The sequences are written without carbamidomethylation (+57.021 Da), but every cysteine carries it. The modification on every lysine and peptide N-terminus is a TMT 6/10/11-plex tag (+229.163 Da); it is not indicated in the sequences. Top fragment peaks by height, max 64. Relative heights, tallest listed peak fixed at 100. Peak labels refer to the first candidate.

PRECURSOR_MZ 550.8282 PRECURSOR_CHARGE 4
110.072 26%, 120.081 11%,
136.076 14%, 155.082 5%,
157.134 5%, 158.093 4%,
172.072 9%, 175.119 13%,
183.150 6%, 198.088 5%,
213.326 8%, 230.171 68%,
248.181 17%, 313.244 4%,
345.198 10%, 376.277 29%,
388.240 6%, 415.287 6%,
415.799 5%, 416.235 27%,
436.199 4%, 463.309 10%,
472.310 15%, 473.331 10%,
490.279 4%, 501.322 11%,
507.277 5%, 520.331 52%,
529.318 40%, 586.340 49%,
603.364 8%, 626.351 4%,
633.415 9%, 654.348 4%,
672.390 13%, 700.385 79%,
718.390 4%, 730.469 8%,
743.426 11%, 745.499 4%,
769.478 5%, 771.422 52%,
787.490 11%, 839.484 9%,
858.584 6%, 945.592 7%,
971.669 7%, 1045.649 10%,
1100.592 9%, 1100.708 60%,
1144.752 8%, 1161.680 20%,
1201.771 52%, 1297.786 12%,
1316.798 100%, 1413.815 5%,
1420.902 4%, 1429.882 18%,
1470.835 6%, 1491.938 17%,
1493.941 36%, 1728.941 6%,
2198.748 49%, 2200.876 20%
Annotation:
y1+: 376.277
y2+: 463.309
y3+: 520.331
y4+: 633.415
y5+: 730.469
y6+: 787.490
y7+: 1144.752
y8+: 1201.771
y9+: 1316.798
y10+: 1429.882
b1+: 345.198
b2+: 416.235
b3+: 529.318
b4+: 586.340
b5+: 700.385
b6+: 771.422
b10+: 1413.815
b11+: 1470.835
y6-H2O+: 769.478
a2+: 388.240
a3+: 501.322
a5+: 672.390
a6+: 743.426
int(GP): 155.082
int(GN): 172.072
int(GK): 415.287
int(GKG): 472.310
tag ion: 230.171
Peptide: DALGNAIDGKGPIGSK
Estimated confidence: 0.99
Other contenders: -
Mods: only the fixed ones; Elemental formula: C88[13C]12H169N22[15N]3O29; Mass error: +0.2 ppm; Bonds covered: 15 of 15; Source protein: ATP synthase F(1) complex subunit alpha, mitochondrial (ATP5F1A, P25705); Protein's organism: Homo sapiens

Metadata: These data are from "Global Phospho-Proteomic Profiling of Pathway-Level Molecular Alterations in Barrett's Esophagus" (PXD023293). Sample species: Homo sapiens. Experimental condition: material: esophageal biopsy; multiplexed: Barrett's esophagus, paired adjacent normal and non-Barrett's control biopsies. Proteolysis was carried out with trypsin. The data come from Q Exactive HF-X. Note that fragments of known charge are reported as if singly charged.